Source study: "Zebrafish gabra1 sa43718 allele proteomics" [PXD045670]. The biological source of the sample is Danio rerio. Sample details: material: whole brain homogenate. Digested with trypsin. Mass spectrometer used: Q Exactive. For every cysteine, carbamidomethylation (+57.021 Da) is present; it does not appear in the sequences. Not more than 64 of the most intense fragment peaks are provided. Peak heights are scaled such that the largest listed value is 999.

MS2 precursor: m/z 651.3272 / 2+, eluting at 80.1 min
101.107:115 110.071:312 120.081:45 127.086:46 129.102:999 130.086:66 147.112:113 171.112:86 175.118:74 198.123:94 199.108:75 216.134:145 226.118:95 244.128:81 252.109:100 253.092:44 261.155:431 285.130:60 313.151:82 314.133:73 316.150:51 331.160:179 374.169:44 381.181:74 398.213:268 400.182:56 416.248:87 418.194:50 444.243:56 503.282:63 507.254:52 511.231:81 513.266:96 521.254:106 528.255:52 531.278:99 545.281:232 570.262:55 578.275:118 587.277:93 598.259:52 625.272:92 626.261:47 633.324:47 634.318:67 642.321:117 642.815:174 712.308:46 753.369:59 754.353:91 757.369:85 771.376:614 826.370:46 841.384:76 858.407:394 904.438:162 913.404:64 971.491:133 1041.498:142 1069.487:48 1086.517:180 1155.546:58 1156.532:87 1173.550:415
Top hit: KSDLSPEFHNK
ID confidence: 99%
Elemental formula: C57H88N16O19
Monoisotopic mass: 1300.6412 Da
Matched intensity: 87%
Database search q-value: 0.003
Protein match: Cytochrome c oxidase subunit 7B, mitochondrial (cox7b, B3DJA6)
Neutral mass: 1300.640 Da
Order not shown by the fragments: P6-E7
Identified fragments:
101.107 115 a1
110.071 312 immonium H
120.081 45 immonium F
127.086 46 unassigned
129.102 999 y1-H2O
130.086 66 y1-NH3
147.112 113 y1
171.112 86 unassigned
175.118 74 unassigned
198.123 94 b2-H2O
199.108 75 b2-NH3
216.134 145 b2
226.118 95 unassigned
244.128 81 y2-NH3
252.109 100 int. HN
253.092 44 unassigned
261.155 431 y2
285.130 60 unassigned
313.151 82 b3-H2O
314.133 73 b3-NH3
316.150 51 int. SDL
331.160 179 b3
374.169 44 int. PEF
381.181 74 unassigned
398.213 268 y3
400.182 56 unassigned
416.248 87 a4
418.194 50 unassigned
444.243 56 b4
503.282 63 a5
507.254 52 unassigned
511.231 81 int. PEFH
513.266 96 b5-H2O
521.254 106 b9++
528.255 52 y4-NH3
531.278 99 b5
545.281 232 y4
570.262 55 unassigned
578.275 118 b10++
587.277 93 y10++
598.259 52 unassigned
625.272 92 int. PEFHN
626.261 47 unassigned
633.324 47 unassigned
634.318 67 unassigned
642.321 117 precursor-H2O++
642.815 174 precursor-NH3++
712.308 46 unassigned
753.369 59 y6-H2O
754.353 91 y6-NH3
757.369 85 b7
771.376 614 y6
826.370 46 unassigned
841.384 76 y7-NH3
858.407 394 y7
904.438 162 b8
913.404 64 unassigned
971.491 133 y8
1041.498 142 b9
1069.487 48 y9-NH3
1086.517 180 y9
1155.546 58 b10
1156.532 87 y10-NH3
1173.550 415 y10